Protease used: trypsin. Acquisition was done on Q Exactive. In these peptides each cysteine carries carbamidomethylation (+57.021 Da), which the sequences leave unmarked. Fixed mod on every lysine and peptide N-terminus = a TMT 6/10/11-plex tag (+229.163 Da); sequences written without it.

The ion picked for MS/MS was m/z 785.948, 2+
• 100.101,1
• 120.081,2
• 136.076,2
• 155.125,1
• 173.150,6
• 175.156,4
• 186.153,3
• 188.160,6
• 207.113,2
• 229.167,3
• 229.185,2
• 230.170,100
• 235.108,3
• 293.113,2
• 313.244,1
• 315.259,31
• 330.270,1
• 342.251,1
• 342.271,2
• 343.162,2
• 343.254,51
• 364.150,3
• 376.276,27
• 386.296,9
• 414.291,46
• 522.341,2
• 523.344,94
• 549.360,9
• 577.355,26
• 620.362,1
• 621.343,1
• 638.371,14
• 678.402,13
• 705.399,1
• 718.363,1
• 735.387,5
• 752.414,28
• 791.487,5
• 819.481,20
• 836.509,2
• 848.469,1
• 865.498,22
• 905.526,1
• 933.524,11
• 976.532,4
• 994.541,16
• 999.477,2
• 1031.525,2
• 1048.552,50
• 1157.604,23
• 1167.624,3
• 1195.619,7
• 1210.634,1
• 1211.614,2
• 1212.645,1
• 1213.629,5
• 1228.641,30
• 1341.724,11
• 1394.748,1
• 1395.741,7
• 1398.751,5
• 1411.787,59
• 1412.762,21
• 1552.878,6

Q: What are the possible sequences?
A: LAYEINDFK, 0.99

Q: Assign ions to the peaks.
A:
376.276 → y1 +K
523.344 → y2 +F
638.371 → y3 +D
752.414 → y4 +N
865.498 → y5 +I
994.541 → y6 +E
1157.604 → y7 +Y
1228.641 → y8 +A
343.254 → b1 +L
414.291 → b2 +A
577.355 → b3 +Y
819.481 → b5 +EI
933.524 → b6 +N
1048.552 → b7 +D
1195.619 → b8 +F
620.362 → y3-18
621.343 → y3-17
735.387 → y4-17
848.469 → y5-17
976.532 → y6-18
1210.634 → y8-18
1211.614 → y8-17
1031.525 → b7-17
315.259 → a1
386.296 → a2
549.360 → a3
791.487 → a5
905.526 → a6
1167.624 → a8
207.113 → int. AY-28
235.108 → int. AY
293.113 → int. YE
343.162 → int. IND
364.150 → int. AYE
120.081 → immonium F
136.076 → immonium Y
230.170 → intact tag

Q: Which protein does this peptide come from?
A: Small ribosomal subunit protein bS6 (rpsF, P66595), residues 48 to 56.

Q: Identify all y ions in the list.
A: y1, y2, y3, y4, y5, y6, y7 and y8.

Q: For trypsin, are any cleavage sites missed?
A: The peptide contains none.